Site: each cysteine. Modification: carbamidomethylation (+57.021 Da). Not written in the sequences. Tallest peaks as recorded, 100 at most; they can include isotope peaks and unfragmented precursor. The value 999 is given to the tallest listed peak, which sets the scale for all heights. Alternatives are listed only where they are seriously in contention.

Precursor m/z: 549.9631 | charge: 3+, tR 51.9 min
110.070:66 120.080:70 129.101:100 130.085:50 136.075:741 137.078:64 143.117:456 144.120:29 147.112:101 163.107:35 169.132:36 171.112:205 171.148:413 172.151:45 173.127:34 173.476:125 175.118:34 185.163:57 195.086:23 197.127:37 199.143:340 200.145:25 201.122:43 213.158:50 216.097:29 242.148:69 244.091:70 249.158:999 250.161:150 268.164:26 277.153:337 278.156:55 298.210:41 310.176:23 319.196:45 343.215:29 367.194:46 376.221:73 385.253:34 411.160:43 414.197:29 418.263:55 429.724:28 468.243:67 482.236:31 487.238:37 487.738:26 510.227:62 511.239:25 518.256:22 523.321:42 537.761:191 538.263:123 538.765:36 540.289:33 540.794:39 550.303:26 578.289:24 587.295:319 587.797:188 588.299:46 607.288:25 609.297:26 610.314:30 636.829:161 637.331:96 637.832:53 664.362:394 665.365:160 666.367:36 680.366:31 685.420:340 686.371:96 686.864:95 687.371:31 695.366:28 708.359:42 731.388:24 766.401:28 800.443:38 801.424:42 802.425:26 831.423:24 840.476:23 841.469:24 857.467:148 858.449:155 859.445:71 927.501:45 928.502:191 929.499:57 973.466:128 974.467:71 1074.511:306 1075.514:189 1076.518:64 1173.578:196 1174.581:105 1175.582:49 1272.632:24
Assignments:
  147.112 y1 +K
  310.176 y2 +Y
  367.194 y3 +G
  468.243 y4 +T
  664.362 y6 +PV
  801.424 y7 +H
  858.449 y8 +G
  429.724 y8^2
  973.466 y9 +D
  487.238 y9^2
  1074.511 y10 +T
  537.761 y10^2
  1173.578 y11 +V
  587.295 y11^2
  636.829 y12^2 +V
  686.371 y13^2 +V
  277.153 b2 +YI
  376.221 b3 +V
  129.101 y1-H2O
  130.085 y1-NH3
  578.289 y11-H2O^2
  249.158 a2
  169.132 internal-PV-CO
  171.148 internal-VV-CO
  173.127 internal-VT-CO
  185.163 internal-IV-CO
  195.086 internal-GH
  197.127 internal-PV
  199.143 internal-VV
  201.122 internal-VT
  213.158 internal-IV
  298.210 internal-VVV
  411.160 internal-TDGH
  518.256 internal-PVTGY
  110.070 imm H
  136.075 imm Y
  137.078 imm Y isotope
  172.151 internal-VV-CO isotope
  200.145 internal-VV isotope
  250.161 a2 isotope
  278.156 b2 isotope
  487.738 y9^2 isotope
  538.263 y10^2 isotope
  538.765 y10^2 2nd isotope
  587.797 y11^2 isotope
  588.299 y11^2 2nd isotope
  637.331 y12^2 isotope
  637.832 y12^2 2nd isotope
  665.365 y6 isotope
  666.367 y6 2nd isotope
  802.425 y7 isotope
  859.445 y8 isotope
  974.467 y9 isotope
  1075.514 y10 isotope
  1076.518 y10 2nd isotope
  1174.581 y11 isotope
  1175.582 y11 2nd isotope
What it could be:
1. YIVVVTDGHPVTGYK [very strong, 99%]
Chemical formula: C77H118N18O22; Precursor error: +0.4 ppm; Explained intensity: 72%; Backbone bonds with an ion: 12 of 14; Protein: Tryptophan 2,3-dioxygenase (TDO2, A0A498NRY6); Measured neutral mass: 1646.867 Da; Residues the ladder does not order: Y1-I2, P10-V11

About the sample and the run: This sample is of Labeo rohita origin. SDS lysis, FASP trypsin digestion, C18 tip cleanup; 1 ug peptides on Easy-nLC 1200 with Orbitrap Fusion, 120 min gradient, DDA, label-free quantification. Experimental condition: material: intestine tissue; treatment: vehicle (PBS injection); time: 48 hours post infection. Protease used: trypsin. Precursors were fragmented using HCD; instrument: Orbitrap Fusion.